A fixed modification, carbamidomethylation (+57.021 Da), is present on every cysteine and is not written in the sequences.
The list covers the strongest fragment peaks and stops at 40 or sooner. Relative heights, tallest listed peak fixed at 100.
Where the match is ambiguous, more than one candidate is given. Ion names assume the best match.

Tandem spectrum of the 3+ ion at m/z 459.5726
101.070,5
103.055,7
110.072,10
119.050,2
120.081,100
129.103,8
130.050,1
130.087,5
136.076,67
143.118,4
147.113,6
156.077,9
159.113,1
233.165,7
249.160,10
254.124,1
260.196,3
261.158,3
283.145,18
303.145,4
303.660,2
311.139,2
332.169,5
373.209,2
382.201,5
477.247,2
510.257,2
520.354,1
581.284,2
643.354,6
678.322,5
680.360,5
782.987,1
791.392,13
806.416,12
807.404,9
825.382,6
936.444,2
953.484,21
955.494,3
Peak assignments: y1 +K 147.113 | y3 +PE 373.209 | y5 +NR 643.354 | y6 +Y 806.416 | y7 +F 953.484 | y7^2 477.247 | b2 +FY 311.139 | y1-H2O 129.103 | y1-NH3 130.087 | a2 283.145 | int. LF-CO 233.165 | int. LF 261.158 | int. FYNR 581.284 | imm. F 120.081 | imm. Y 136.076
Candidates: {"FYLFYNRPEK": 0.50, "FYIFYNRPEK": 0.50}
Measured neutral mass: 1375.696 Da

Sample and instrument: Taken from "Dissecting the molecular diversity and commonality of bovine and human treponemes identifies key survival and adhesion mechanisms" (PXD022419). Recorded for this sample: organism: Treponema pedis; material: cell pellet. The protease used was trypsin. The peptides were measured on Q Exactive.